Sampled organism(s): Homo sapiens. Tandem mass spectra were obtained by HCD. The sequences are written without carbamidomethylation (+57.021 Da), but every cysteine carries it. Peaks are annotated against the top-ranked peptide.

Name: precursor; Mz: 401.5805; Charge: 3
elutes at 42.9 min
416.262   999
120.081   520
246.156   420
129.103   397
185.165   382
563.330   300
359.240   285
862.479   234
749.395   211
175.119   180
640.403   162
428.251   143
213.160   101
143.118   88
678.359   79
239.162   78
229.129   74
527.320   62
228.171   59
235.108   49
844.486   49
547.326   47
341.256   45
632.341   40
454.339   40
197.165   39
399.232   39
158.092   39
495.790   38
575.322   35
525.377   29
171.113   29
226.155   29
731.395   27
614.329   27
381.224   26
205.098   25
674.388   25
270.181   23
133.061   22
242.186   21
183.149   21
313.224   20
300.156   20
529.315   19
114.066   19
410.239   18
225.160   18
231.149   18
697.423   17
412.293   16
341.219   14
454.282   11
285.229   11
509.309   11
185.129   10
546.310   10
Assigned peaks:
175.119 y1
246.156 y2
359.240 y3
416.262 y4
563.330 y5
678.359 y6
749.395 y7
862.479 y8
495.790 y9++
213.160 b2
341.256 b3
454.339 b4
525.377 b5
640.403 b6
844.486 b8
158.092 y1-NH3
229.129 y2-NH3
399.232 y4-NH3
546.310 y5-NH3
185.165 a2
143.118 int(GL-CO)
171.113 int(GL)
185.129 int(IA)
205.098 int(FG)
228.171 int(VK)
242.186 int(KI)
300.156 int(IAD)
313.224 int(KIA)
412.293 int(VKIA)
428.251 int(KIAD)
120.081 imm. F
Peptide matches:
- LVKIADFGLAR	0.99
Modified residues: none
Chemical formula: C56H95N15O14
Calculated mass: 1201.7183 Da
Mass error: +1.1 ppm
Matched intensity: 81%
Precursor neutral mass: 1201.720 Da